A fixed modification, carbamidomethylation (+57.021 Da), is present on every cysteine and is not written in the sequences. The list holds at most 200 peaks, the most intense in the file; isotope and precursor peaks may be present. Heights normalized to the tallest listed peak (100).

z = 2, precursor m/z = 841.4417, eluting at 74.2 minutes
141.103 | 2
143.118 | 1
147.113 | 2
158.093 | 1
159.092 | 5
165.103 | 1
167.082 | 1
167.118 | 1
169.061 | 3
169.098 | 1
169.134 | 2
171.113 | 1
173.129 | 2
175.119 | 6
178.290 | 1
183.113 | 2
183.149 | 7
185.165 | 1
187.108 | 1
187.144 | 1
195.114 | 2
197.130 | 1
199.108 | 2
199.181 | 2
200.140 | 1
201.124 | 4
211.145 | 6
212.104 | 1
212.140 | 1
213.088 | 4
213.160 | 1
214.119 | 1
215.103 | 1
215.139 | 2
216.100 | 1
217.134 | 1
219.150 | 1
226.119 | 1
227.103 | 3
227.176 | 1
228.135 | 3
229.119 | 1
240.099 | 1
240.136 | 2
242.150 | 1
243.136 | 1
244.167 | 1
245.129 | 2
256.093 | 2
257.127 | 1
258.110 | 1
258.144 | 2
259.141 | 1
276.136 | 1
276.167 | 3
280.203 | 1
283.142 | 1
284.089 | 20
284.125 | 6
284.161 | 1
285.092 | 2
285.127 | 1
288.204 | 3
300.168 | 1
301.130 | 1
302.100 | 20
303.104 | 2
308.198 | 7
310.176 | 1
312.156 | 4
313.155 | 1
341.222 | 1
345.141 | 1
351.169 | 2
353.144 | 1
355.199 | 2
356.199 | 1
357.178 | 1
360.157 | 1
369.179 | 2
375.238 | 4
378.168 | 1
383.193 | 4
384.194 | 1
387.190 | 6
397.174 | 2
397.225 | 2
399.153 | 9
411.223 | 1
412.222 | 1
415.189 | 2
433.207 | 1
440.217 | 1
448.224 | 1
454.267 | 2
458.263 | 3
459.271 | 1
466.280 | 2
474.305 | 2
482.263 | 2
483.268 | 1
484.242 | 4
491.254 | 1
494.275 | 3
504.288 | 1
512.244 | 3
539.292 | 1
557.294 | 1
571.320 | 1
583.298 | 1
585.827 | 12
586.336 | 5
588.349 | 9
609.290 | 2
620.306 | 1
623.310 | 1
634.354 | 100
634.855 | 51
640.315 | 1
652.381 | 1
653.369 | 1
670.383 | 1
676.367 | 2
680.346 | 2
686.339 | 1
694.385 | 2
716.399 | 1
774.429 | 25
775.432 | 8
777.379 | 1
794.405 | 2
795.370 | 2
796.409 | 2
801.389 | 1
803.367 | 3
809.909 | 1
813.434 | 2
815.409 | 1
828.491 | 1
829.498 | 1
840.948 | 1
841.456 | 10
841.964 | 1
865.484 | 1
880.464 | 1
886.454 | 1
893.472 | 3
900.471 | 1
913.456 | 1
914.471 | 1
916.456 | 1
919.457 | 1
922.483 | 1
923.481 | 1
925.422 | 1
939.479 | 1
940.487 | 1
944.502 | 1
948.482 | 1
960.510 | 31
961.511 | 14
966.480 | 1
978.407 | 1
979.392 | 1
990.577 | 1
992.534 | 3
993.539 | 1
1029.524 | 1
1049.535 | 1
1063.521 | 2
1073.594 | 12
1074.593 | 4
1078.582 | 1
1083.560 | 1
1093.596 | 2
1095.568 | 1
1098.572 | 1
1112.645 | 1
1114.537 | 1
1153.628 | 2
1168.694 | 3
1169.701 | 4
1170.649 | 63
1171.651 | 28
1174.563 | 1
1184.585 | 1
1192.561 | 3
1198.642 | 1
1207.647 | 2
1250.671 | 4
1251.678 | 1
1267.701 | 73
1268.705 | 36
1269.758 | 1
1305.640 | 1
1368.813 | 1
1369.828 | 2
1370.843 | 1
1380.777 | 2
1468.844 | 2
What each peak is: 175.119 y(1) +R; 276.167 y(2) +T; 375.238 y(3) +V; 474.305 y(4) +V; 588.349 y(5) +N; 774.429 y(6) +W; 960.510 y(7) +W; 1073.594 y(8) +L; 1170.649 y(9) +P; 585.827 y(9)^2; 1267.701 y(10) +P; 634.354 y(10)^2; 1380.777 y(11) +L; 302.100 b(3) +EGD; 415.189 b(4) +L; 609.290 b(6) +PP; 158.093 y(1)-17; 259.141 y(2)-17; 571.320 y(5)-17; 1153.628 y(9)-17; 1250.671 y(10)-17; 169.061 b(2)-18; 284.089 b(3)-18; 397.174 b(4)-18; 387.190 a(4); 167.118 internal PP-28; 173.129 internal VT-28; 183.113 internal VT-18; 183.149 internal LP-28; 195.114 internal PP; 201.124 internal VT; 211.145 internal LP; 214.119 internal NV; 229.119 internal DL; 301.130 internal WN; 308.198 internal LPP; 383.193 internal GDLP; 397.225 internal PLW; 494.275 internal PPLW; 794.405 internal PPLWWN; 159.092 immonium W; 285.092 b(3)-18 13C; 303.104 b(3) 13C; 384.194 internal GDLP 13C; 634.855 y(10)^2 13C; 775.432 y(6) 13C; 961.511 y(7) 13C; 1074.593 y(8) 13C; 1171.651 y(9) 13C; 1251.678 y(10)-17 13C; 1268.705 y(10) 13C
Match: EGDLPPLWWNVVTR - 0.99
Formula: C79H116N20O21; Theoretical neutral mass: 1680.8624 Da; Protein: NADH dehydrogenase [ubiquinone] 1 beta subcomplex subunit 9 (NDUFB9, A0A6J2F6S5); Taxon: Zalophus californianus; Precursor neutral mass: 1680.869 Da

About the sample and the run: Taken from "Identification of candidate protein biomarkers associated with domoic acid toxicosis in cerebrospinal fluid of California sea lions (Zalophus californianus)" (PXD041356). Origin (species): Zalophus californianus. Proteomics of cerebrospinal fluid from stranded California sea lions to find candidate biomarkers of domoic acid toxicosis. Animals were grouped as acute toxicosis (n=8), chronic toxicosis (n=19) or no toxicosis (n=13), with 40 post-mortem CSF samples analysed label-free. Recorded for this sample: material: cerebrospinal fluid; setting: stranded animals in rehabilitation, collected post-mortem. The protease used was trypsin. Measured on Orbitrap Fusion Lumos.